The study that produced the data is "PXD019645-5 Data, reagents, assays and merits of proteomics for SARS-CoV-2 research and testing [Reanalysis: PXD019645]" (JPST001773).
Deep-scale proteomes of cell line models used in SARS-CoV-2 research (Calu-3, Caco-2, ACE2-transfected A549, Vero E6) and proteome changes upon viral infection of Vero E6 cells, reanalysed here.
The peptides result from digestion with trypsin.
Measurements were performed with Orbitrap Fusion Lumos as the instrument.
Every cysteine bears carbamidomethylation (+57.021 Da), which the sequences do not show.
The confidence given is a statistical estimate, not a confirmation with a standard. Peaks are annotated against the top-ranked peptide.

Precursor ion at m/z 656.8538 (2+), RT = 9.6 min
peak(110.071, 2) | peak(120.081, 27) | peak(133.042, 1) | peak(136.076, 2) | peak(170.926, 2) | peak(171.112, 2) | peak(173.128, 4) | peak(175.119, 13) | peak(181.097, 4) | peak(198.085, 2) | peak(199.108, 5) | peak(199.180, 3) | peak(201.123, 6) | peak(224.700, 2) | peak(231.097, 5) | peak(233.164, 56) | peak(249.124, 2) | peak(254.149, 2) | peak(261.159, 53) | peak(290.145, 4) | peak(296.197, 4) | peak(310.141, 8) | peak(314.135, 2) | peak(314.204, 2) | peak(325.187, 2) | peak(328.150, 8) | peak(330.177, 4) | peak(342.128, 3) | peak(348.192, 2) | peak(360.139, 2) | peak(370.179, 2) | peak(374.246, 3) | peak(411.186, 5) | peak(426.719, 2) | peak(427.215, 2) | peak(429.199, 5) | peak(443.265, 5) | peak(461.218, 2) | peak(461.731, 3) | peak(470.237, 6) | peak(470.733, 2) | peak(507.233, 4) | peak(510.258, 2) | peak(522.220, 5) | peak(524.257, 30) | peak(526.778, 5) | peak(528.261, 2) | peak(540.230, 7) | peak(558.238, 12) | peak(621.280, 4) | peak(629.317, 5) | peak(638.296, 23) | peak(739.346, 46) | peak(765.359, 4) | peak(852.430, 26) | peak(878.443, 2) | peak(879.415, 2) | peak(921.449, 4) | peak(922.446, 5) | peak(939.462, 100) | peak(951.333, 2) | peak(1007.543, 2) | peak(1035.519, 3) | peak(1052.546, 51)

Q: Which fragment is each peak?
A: 110.071 is H immonium | 120.081 is F immonium | 173.128 is IS-28 internal | 175.119 is y1 | 201.123 is IS internal | 233.164 is a2 | 261.159 is b2 | 290.145 is y2 | 296.197 is LIS-18 internal | 314.204 is LIS internal | 370.179 is y6^2 | 374.246 is b3 | 426.719 is y7^2 | 443.265 is b4-18 | 470.237 is y8^2 | 507.233 is y4-17 | 524.257 is y4 | 526.778 is y9^2 | 638.296 is y5 | 739.346 is y6 | 852.430 is y7 | 921.449 is y8-18 | 939.462 is y8 | 1035.519 is y9-17 | 1052.546 is y9

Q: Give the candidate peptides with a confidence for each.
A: FLISLTNPHDR, probability 99%

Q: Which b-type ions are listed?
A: b2 and b3.